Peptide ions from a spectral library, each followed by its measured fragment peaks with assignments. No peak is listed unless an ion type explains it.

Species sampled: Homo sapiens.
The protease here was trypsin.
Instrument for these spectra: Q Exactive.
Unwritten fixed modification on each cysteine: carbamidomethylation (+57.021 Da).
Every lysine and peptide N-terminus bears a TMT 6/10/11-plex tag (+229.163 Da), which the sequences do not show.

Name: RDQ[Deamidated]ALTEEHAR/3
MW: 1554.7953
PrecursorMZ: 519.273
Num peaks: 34
110.071 100 Imm-H
112.087 12 Imm-R-NH3
158.092 18 y1-NH3
175.119 59 y1
193.639 6 b1++
209.103 13 int. HA
230.170 34 whole tag
246.155 12 y2
249.098 9 int. EH-H2O
251.152 41 b2++
267.108 10 int. EH
315.674 40 b3++
351.191 10 b4++
366.189 8 y3-NH3
383.214 23 y3
407.734 8 b5++
449.252 8 b6-H2O++
458.257 8 b6++
484.271 23 b2-NH3
501.297 6 b2
512.257 18 y4
513.774 6 b7-H2O++
522.779 24 b7++
587.300 25 b8++
613.313 32 b3-NH3
630.340 10 b3
641.298 18 y5
684.349 29 b4-NH3
701.383 7 b4
742.346 31 y6
797.432 6 b5-NH3
855.429 9 y7
926.463 6 y8
1044.551 7 b7
Estimated probability: 99%